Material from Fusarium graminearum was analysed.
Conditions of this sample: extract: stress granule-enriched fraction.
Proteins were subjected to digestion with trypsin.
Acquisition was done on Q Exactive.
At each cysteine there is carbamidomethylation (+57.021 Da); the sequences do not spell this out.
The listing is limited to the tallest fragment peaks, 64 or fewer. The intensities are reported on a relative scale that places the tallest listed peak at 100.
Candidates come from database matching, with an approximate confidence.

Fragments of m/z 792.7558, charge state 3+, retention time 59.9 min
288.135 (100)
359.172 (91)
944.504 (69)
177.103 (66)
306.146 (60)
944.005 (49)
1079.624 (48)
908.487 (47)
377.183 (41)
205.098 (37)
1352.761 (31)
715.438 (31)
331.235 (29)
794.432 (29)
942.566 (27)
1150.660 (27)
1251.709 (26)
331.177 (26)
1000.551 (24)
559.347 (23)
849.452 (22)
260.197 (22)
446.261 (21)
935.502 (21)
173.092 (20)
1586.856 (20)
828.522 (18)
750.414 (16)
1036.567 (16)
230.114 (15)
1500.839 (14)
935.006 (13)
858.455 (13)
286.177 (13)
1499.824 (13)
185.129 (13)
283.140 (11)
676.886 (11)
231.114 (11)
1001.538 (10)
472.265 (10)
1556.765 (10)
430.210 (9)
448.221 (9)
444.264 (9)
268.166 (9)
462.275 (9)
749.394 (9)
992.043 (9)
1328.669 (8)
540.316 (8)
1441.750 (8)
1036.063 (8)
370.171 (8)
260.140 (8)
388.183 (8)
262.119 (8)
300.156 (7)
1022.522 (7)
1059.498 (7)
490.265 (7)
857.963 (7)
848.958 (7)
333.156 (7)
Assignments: {"260.197": "y2 +LK", "331.235": "y3 +A", "446.261": "y4 +D", "559.347": "y5 +L", "715.438": "y7 +GV", "828.522": "y8 +L", "942.566": "y9 +N", "1079.624": "y10 +H", "540.316": "y10²⁺", "1150.660": "y11 +A", "1251.709": "y12 +T", "1352.761": "y13 +T", "676.886": "y13²⁺", "1499.824": "y14 +F", "750.414": "y14²⁺", "1586.856": "y15 +S", "857.963": "y16²⁺ +Q", "908.487": "y17²⁺ +T", "944.005": "y18²⁺ +A", "1000.551": "y19²⁺ +I", "1036.063": "y20²⁺ +A", "205.098": "b2 +GF", "306.146": "b3 +T", "377.183": "b4 +A", "490.265": "b5 +I", "848.958": "y16-H2O²⁺", "849.452": "y16-NH3²⁺", "935.006": "y18-H2O²⁺", "992.043": "y19-NH3²⁺", "288.135": "b3-H2O", "359.172": "b4-H2O", "177.103": "a2", "462.275": "a5", "173.092": "int. TA", "185.129": "int. AI", "230.114": "int. TQ", "268.166": "int. TAI-H2O", "286.177": "int. TAI", "300.156": "int. LDA", "388.183": "int. ATQS", "935.502": "y18-H2O²⁺ M+1", "944.504": "y18²⁺ M+1", "1036.567": "y20²⁺ M+1", "1500.839": "y14 M+1"}
Sequences that fit: {"GFTAIATQSFTTAHNLGVLDALK": 0.99}
Precursor error: -1.2 ppm
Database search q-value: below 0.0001
Protein: Phosphogluconate dehydrogenase NAD-binding putative C-terminal domain-containing protein (FUG_LOCUS477306, A0A2H3G4T7)
Measured neutral mass: 2375.246 Da
Order taken from the database: G1-F2, G17-V18, L22-K23